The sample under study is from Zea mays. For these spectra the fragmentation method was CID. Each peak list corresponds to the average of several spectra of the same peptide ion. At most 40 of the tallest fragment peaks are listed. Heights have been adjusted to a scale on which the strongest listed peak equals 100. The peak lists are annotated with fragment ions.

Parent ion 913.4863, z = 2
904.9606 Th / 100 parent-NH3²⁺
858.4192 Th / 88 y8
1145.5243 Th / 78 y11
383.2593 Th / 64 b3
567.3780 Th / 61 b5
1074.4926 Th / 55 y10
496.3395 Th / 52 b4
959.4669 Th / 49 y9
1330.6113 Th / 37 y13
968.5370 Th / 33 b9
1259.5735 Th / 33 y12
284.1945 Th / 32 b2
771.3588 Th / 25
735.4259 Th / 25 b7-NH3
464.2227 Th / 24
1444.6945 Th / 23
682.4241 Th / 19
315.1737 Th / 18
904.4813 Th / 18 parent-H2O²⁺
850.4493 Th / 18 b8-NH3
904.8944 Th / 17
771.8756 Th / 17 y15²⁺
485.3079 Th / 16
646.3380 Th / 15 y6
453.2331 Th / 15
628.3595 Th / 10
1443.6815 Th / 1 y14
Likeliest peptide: (ac)-LKVLANADTPDDALTAR
Match probability: 55%
Close rivals: LK(ac)VLANADTPDDALTAR, probability 40%
Too few site-determining ions to place the modification firmly.
From protein: Pyruvate, phosphate dikinase 1, chloroplastic (PPDK1, P11155)